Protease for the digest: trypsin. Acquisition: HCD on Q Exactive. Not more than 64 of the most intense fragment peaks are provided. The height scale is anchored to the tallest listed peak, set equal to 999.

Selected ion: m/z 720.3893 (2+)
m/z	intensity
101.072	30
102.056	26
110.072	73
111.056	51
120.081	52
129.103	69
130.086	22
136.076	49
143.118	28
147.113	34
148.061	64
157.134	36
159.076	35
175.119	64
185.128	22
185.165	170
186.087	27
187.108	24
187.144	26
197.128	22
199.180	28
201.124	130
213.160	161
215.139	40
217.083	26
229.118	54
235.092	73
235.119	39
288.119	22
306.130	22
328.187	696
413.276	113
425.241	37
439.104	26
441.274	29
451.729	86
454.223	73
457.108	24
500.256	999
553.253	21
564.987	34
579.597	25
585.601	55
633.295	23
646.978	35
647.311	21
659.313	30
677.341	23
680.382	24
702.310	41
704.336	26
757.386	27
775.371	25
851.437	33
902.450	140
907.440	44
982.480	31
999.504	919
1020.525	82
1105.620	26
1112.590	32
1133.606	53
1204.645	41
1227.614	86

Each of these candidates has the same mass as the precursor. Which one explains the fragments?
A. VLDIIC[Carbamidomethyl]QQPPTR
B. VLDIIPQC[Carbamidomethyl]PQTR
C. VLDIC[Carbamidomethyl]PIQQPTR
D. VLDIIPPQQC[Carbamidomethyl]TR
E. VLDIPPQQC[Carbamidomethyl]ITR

E fits best. Matches (b and y ions) = 8 for A, 8 for B, 8 for C, 8 for D and 11 for E.

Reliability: very strong, 99%
Peaks accounted for:
ion	m/z
immonium Q	101.072
y_1	175.119
a_2	185.165
IT-CO internal	187.144
IT-H2O internal	197.128
LD-CO internal	201.124
b_2	213.160
IT internal	215.139
LD internal	229.118
b_3	328.187
a_4	413.276
b_4	441.274
y_7²⁺	451.729
y_8²⁺	500.256
y_5	677.341
y_7	902.450
y_8-NH3	982.480
y_8	999.504
y_9	1112.590
y_10	1227.614